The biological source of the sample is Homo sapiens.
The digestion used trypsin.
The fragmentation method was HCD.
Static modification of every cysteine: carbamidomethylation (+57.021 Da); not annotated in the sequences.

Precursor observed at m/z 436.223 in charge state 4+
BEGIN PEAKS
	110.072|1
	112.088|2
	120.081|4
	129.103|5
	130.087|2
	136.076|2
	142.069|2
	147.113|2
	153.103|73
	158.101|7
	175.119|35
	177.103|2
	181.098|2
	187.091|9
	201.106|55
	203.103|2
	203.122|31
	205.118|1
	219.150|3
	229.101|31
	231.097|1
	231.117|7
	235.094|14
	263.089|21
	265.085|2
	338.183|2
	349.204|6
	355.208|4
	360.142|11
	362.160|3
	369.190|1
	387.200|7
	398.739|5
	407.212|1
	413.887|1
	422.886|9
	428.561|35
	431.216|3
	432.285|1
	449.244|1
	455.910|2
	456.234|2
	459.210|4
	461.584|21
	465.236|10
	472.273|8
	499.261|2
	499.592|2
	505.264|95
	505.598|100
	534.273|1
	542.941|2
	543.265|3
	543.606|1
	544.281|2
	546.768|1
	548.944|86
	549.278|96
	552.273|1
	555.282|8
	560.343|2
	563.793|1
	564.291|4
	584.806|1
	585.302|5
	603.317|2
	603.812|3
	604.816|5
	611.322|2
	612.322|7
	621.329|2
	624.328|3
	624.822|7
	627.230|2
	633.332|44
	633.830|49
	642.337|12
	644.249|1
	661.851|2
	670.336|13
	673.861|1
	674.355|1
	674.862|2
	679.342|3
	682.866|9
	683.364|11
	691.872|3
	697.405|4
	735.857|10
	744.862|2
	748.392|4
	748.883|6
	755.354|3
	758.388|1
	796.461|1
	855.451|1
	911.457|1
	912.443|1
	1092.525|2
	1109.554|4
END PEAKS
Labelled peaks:
| m/z | ion |
|---|---|
| 175.12 | y_1 |
| 387.20 | y_3 |
| 465.24 | y_8++ |
| 642.34 | y_11++ |
| 428.56 | y_11+++ |
| 691.87 | y_12++ |
| 461.58 | y_12+++ |
| 505.26 | y_13+++ |
| 548.94 | y_14+++ |
| 229.10 | b_2 |
| 360.14 | b_3 |
| 459.21 | b_4 |
| 407.21 | b_7++ |
| 369.19 | y_3-H2O |
| 911.46 | y_8-H2O |
| 912.44 | y_8-NH3 |
| 456.23 | y_8-H2O++ |
| 584.81 | y_10-H2O++ |
| 585.30 | y_10-NH3++ |
| 633.33 | y_11-H2O++ |
| 633.83 | y_11-NH3++ |
| 682.87 | y_12-H2O++ |
| 683.36 | y_12-NH3++ |
| 748.39 | y_13-H2O++ |
| 748.88 | y_13-NH3++ |
| 201.11 | a_2 |
| 431.22 | a_4 |
| 203.12 | int MV-CO |
| 231.12 | int MV |
| 235.09 | int MM-CO |
| 263.09 | int MM |
| 355.21 | int PTR |
| 362.16 | int MMV |
| 112.09 | immonium R-NH3 |
| 505.60 | y_13+++ iso1 |
| 549.28 | y_14+++ iso1 |
Top candidate: PMMVPTRPGMTRPDR - confident, 99%
Formula: C72H124N24O20S3
Calculated monoisotopic mass: 1740.8586 Da
Matched intensity: 75%
Cleavages seen: 7 of 14
Neutral mass: 1740.863 Da
Stretches of unproven order: P5-R7, P8-R12, P13-D14